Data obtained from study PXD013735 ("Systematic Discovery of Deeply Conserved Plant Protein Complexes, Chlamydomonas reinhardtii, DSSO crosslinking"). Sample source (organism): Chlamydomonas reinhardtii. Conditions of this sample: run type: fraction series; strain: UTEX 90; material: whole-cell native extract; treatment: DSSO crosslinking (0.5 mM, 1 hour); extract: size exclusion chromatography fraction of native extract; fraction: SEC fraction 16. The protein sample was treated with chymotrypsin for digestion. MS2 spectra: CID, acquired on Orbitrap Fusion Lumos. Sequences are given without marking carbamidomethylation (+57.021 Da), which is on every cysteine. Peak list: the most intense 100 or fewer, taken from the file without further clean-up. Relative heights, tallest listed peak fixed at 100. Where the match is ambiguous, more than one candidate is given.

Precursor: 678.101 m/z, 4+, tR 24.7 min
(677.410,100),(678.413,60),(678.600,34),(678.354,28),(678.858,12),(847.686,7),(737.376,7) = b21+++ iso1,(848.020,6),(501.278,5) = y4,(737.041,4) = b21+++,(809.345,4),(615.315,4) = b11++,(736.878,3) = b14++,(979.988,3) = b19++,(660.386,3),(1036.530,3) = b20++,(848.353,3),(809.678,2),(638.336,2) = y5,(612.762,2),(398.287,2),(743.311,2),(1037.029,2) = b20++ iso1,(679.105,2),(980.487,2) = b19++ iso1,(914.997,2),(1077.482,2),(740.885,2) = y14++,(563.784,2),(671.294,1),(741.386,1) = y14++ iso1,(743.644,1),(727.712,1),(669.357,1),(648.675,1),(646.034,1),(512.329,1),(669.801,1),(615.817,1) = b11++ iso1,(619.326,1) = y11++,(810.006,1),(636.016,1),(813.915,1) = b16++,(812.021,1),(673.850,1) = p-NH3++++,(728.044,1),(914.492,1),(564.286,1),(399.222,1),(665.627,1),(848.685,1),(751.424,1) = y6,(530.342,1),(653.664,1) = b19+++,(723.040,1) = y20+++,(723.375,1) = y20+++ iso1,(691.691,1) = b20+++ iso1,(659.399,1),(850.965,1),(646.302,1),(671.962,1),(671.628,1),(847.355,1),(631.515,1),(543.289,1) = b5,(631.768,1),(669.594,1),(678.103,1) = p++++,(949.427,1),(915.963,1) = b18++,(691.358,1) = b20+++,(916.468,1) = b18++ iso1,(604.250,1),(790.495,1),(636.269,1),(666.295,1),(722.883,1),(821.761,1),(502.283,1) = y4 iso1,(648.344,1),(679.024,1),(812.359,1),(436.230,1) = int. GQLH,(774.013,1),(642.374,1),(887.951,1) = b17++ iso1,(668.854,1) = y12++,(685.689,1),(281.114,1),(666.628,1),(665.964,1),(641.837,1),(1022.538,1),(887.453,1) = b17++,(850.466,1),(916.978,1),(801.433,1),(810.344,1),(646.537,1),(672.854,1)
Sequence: SAVREERKASDGSVPGFGQLHPRTQ
Confidence: 0.99
Close rivals: none in contention
PTMs: none; Theoretical neutral mass: 2708.3743 Da; Matched intensity: 14%; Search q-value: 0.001; Protein's organism: Chlamydomonas reinhardtii; Neutral mass: 2708.375 Da; Order not fixed by the main ion series: S1-E5, E6-D11, G12-S13, P15-G16, P22-Q25